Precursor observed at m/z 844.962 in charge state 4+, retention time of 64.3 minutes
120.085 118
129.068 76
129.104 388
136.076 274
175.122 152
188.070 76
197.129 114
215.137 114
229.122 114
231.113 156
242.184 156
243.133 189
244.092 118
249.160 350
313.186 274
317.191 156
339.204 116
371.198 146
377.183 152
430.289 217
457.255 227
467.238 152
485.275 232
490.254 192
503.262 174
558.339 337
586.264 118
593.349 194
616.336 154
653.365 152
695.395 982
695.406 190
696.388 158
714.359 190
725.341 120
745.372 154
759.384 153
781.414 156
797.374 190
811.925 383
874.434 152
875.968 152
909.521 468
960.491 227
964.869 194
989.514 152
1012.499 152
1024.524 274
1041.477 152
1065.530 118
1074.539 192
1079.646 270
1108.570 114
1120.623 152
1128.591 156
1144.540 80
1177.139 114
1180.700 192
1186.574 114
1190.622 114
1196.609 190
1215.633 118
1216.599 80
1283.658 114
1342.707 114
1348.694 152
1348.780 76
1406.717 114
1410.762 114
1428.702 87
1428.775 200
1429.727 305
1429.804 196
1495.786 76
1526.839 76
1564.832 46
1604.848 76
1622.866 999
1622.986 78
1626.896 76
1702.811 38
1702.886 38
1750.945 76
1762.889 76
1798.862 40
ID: LKDQPVTNQLQFTLKPTEDTGLTIHQLAAR
Probability correct: 90%
Other contenders: none in contention
Modified residues: none
Share of listed intensity explained: 42%
Bond coverage: 13 of 29
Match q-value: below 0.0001
Order not shown by the fragments: L1-K2, D3-Q4, P5-Q9, Q11-L14, P16-D19, G21-L22, T23-I24, Q26-L27
Assigned peaks: 175.122 y1, 242.184 b2, 313.186 internal QLA, 317.191 y3, 339.204 b3-H2O, 377.183 internal QFT, 485.275 b4, 558.339 y5, 653.365 internal PVTNQL, 695.395 y6, 811.925 y15^2, 875.968 y16^2, 909.521 y8, 964.869 y26^3, 1024.524 b9, 1079.646 y10, 1120.623 y20^2, 1177.139 y21^2, 1180.700 y11, 1406.717 y13-H2O, 1495.786 b13-H2O, 1604.848 y15-H2O, 1622.866 y15, 1626.896 b14, 1750.945 y16

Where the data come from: The sample under study is from Cyprinus carpio. Experimental condition: material: skin mucus; treatment: non-exposed control; group: non-exposed control. Peptides were produced with trypsin as the protease. Mass spectrometer: TripleTOF 5600.